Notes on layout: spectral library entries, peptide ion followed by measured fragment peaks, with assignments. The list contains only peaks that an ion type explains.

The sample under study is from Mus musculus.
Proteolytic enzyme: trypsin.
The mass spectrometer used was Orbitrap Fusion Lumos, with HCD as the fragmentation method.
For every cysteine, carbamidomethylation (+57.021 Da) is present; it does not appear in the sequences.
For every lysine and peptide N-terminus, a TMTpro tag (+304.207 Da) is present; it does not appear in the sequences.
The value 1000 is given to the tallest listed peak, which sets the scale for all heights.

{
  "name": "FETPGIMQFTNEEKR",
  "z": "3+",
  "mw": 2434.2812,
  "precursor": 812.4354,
  "data": [[102.055, 414, "imm. E"], [175.119, 460, "y1"], [305.215, 572, "tag ion"], [424.288, 249, "a1"], [452.283, 437, "b1"], [581.326, 762, "b2"], [682.374, 1000, "b3"], [836.445, 594, "b5"], [877.467, 795, "y12²⁺"], [927.984, 318, "y13²⁺"], [949.529, 614, "b6"], [979.550, 275, "y5"], [1080.600, 522, "y6"], [1227.669, 443, "y7"], [1486.771, 487, "y9"], [1753.925, 726, "y12"]]
}
Chance of being right: 99%

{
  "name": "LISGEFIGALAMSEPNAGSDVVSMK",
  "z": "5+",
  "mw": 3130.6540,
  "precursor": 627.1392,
  "data": [[102.055, 105, "imm. E"], [104.053, 108, "imm. M"], [120.081, 729, "imm. F"], [187.072, 65, "int(GE)"], [191.085, 108, "int(MS-CO)"], [212.103, 166, "int(PN)"], [219.080, 74, "int(MS)"], [242.150, 160, "int(IGA)"], [283.139, 76, "int(PNA)"], [305.214, 130, "tag ion"], [313.187, 76, "int(GALA)"], [418.299, 272, "b1"], [451.320, 1000, "y1"], [531.382, 294, "b2"], [542.221, 306, "int(PNAGSD)"], [582.360, 421, "y2"], [618.416, 88, "b3"], [669.394, 649, "y3"], [675.437, 171, "b4"], [704.874, 113, "y11²⁺"], [768.459, 183, "y4"], [804.480, 891, "b5"], [951.547, 545, "b6"], [1192.692, 111, "b9"]]
}
Chance of being right: 99%